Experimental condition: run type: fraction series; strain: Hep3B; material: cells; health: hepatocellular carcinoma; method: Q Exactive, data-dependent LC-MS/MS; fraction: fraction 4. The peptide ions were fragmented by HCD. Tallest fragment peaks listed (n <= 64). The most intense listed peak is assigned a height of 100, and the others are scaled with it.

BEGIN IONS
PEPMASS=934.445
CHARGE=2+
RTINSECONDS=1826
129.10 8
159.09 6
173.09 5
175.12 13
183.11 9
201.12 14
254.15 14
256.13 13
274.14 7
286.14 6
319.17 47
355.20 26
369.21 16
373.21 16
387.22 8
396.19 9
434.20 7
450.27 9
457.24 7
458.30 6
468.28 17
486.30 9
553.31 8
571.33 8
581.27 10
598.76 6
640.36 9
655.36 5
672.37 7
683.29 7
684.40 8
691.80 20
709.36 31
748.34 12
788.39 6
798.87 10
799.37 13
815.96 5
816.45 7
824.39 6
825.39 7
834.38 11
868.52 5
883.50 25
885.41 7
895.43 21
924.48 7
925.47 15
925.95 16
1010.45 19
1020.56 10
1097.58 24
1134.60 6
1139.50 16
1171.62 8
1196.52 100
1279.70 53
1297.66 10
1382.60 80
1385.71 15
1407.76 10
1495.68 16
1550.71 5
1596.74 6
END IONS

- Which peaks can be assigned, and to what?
  y1 +R 175.12
y3 +GS 319.17
y4 +D 434.20
y5 +F 581.27
y6 +K 709.36
y7 +D 824.39
y8 +A 895.43
y9 +D 1010.45
y10 +E 1139.50
y11 +G 1196.52
y11(2+) 598.76
y12 +W 1382.60
y12(2+) 691.80
y13 +L 1495.68
y13(2+) 748.34
y14 +T 1596.74
y14(2+) 798.87
y15(2+) +A 834.38
b2 +VT 201.12
b4 +AT 373.21
b5 +L 486.30
b6 +W 672.37
y12-17(2+) 683.29
y15-18(2+) 825.39
b2-18 183.11
b3-18 254.15
b4-18 355.20
b5-18 468.28
a5 458.30
TA internal 173.09
TAT-18 internal 256.13
TAT internal 274.14
TATL internal 387.22
imm(W) 159.09
y14(2+)+i 799.37

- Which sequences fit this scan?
  VTATLWGEDADKFDGSR (firm)

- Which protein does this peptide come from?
  Replication protein A 70 kDa DNA-binding subunit (RPA1, P27694), residues 356 to 372.

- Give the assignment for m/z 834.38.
  For m/z 834.38, the assignment is y15(2+): the last 15 residues (ATLWGEDADKFDGSR), charge 2+.

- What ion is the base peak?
  The ion at m/z 1196.52 is y11, corresponding to the last 11 residues (GEDADKFDGSR), charge 1+.

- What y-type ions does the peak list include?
  y1, y3, y4, y5, y6, y7, y8, y9, y10, y11, y12, y13, y14 and y15.